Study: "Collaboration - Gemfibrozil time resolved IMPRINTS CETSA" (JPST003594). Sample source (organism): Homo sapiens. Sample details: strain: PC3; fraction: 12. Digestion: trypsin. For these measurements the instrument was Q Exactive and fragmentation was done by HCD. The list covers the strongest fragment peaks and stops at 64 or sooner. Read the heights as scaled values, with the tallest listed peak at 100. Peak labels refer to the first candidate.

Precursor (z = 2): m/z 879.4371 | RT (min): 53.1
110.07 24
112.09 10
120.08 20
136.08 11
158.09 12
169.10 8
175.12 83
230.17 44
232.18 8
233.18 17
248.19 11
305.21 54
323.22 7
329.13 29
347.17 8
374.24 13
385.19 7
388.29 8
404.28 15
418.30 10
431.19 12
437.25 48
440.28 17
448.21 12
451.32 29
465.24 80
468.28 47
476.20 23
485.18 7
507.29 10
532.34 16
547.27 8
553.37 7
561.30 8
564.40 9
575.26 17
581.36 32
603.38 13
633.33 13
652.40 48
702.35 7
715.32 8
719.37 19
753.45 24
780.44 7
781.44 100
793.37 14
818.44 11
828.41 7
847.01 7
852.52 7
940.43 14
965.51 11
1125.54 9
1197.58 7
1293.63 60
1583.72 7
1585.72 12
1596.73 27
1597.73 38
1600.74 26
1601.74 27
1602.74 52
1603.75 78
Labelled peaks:
175.12: y1+
465.24: b1+
1293.63: y12+
305.21: cleaved tag
437.25: a1+
329.13: internal PAC[+57.0215]
476.20: internal PAC[+57.0215]F
120.08: imm(F)
719.37: y7+
575.26: internal PAC[+57.0215]FV
793.37: b4+
940.43: b5+
633.33: b3+
448.21: y4+
431.19: y4-NH3+
158.09: y1-NH3+
818.44: y8+
965.51: y9+
112.09: imm(R-NH3)
1125.54: y10+
561.30: y5+
347.17: y3+
1197.58: b8+
Candidate: [+304.2071]-C[+57.0215]PAC[+57.0215]FVGTITGDR [99%]
Monoisotopic mass: 1756.8561 Da | Precursor error: +2.0 ppm | Stretches of unproven order: P2-A3, G7-T8, G11-D12